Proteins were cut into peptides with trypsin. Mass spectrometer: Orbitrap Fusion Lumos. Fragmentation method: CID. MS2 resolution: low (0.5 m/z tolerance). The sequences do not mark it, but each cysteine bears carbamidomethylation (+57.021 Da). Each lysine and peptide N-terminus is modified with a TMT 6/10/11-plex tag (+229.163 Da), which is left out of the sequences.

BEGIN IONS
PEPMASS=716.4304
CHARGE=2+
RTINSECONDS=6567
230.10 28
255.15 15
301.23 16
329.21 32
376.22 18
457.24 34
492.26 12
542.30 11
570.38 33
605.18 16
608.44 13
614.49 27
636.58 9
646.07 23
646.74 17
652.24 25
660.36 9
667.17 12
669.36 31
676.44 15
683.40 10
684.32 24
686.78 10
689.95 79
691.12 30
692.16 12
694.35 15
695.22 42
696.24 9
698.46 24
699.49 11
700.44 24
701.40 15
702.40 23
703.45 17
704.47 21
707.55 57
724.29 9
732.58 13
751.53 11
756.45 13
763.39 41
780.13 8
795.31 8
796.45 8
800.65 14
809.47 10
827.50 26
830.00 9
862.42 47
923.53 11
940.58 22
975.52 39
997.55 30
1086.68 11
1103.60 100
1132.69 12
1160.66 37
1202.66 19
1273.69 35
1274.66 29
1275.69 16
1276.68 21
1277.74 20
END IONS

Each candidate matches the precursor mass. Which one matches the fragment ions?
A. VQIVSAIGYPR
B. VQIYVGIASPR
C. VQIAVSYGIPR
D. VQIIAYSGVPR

A, that is, VQIVSAIGYPR.

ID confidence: 99%
Ions assigned: 255.15 is y2-NH3, 301.23 is a1, 329.21 is b1, 457.24 is b2, 492.26 is y4, 542.30 is a3, 570.38 is b3, 605.18 is y5, 669.36 is b4, 676.44 is y6, 707.55 is prec-H2O^2+, 756.45 is b5, 763.39 is y7, 809.47 is b6-H2O, 827.50 is b6, 862.42 is y8, 923.53 is b7-NH3, 940.58 is b7, 975.52 is y9, 997.55 is b8, 1103.60 is y10, 1132.69 is a9, 1160.66 is b9